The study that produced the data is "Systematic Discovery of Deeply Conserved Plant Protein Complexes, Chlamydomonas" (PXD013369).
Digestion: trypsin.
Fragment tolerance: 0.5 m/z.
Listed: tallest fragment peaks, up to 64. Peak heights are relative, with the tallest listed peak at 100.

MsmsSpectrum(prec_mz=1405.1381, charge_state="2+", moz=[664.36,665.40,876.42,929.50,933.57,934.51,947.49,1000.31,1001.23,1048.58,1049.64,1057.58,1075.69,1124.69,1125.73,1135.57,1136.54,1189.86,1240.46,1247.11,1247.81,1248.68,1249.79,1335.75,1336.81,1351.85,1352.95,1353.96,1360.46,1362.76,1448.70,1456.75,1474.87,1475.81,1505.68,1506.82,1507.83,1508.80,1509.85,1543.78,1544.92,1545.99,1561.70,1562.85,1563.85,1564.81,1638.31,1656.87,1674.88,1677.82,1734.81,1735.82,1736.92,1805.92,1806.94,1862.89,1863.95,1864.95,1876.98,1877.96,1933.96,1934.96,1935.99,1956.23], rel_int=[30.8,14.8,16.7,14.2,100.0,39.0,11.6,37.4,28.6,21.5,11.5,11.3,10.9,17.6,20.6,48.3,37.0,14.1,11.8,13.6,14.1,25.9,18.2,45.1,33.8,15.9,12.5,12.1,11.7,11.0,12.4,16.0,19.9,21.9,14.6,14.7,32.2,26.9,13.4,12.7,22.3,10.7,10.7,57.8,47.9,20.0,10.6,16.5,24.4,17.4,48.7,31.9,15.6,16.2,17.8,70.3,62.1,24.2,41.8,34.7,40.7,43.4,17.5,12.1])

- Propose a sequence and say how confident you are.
    SSGVTGSSAAAAGAGDGGLSLSDGPDGAYTPR | 0.99

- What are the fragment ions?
  664.36 y6, 665.40 y6 isotope, 876.42 y8 or b11, 929.50 b12-H2O, 933.57 y9, 934.51 y9 isotope, 947.49 b12, 1048.58 y10, 1049.64 y10 isotope, 1057.58 b14-H2O, 1075.69 b14, 1135.57 y11, 1136.54 y11 isotope, 1189.86 y27++, 1248.68 y12, 1249.79 y12 isotope, 1335.75 y13, 1336.81 y13 isotope, 1448.70 y14, 1456.75 b19-H2O, 1474.87 b19, 1475.81 b19 isotope, 1505.68 y15, 1506.82 y15 isotope, 1543.78 b20-H2O, 1561.70 b20, 1562.85 y16, 1563.85 y16 isotope, 1656.87 b21-H2O, 1674.88 b21, 1677.82 y17, 1734.81 y18, 1735.82 y18 isotope, 1805.92 y19, 1806.94 y19 isotope, 1862.89 y20, 1863.95 y20 isotope, 1876.98 b23, 1877.96 b23 isotope, 1933.96 y21, 1934.96 y21 isotope

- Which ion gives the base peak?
  Assignment for m/z 933.57: y9, i.e. the last 9 residues (GPDGAYTPR), charge 1+.

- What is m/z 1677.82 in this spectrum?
  Ion: y17. m/z: 1677.82. Corresponds to the last 17 residues (DGGLSLSDGPDGAYTPR), charge 1+.

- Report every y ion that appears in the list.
  y6, y9, y10, y11, y12, y13, y14, y15, y16, y17, y18, y19, y20, y21 and y27.

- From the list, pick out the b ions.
  b12, b14, b19, b20, b21 and b23.